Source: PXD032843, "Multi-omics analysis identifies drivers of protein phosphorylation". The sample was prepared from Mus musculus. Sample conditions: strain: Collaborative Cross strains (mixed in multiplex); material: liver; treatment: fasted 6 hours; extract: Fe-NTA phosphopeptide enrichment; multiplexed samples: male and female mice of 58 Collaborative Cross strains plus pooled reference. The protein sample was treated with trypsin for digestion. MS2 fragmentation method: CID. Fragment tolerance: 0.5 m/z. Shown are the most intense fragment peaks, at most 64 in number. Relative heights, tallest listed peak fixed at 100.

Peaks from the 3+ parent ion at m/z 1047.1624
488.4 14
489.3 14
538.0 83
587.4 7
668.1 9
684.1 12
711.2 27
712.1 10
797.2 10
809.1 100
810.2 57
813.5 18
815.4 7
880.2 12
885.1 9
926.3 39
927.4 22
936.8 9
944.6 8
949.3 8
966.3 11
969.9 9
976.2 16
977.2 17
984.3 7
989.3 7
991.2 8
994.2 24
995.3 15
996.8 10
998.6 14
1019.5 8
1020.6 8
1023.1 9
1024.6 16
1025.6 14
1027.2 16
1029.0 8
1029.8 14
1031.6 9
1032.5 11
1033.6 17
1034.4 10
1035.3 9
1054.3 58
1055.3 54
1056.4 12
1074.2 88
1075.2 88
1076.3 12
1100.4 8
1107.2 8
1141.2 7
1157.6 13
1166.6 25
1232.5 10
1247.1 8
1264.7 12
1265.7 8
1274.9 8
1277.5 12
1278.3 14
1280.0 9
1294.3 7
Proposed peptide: [TMT6plex]-DPLEEIQPLNDLDESQPPAPGS[Phospho]PESR, highly likely, 85%
Formula: C128[13C]4H209N33[15N]O52P | Explained intensity: 40% | Cleavages seen: 7 of 25 | Protein: Microtubule-associated serine/threonine-protein kinase 3 (Mast3, Q3U214) | Residues: 349-374
Ion assignments:
| m/z | ion |
|---|---|
| 809.1 | y7 |
| 1074.2 | y10 |
| 1054.3 | b7 |
| 810.2 | y7 isotope |
| 926.3 | b6 |
| 711.2 | y7-98 |
| 927.4 | b6 isotope |
| 977.2 | y9 |
| 1033.6 | b16^2 |
| 976.2 | y10-98 |
| 1277.5 | b22-98^2 |
| 684.1 | b4 |
| 880.2 | y8 |
| 1107.2 | y20^2 |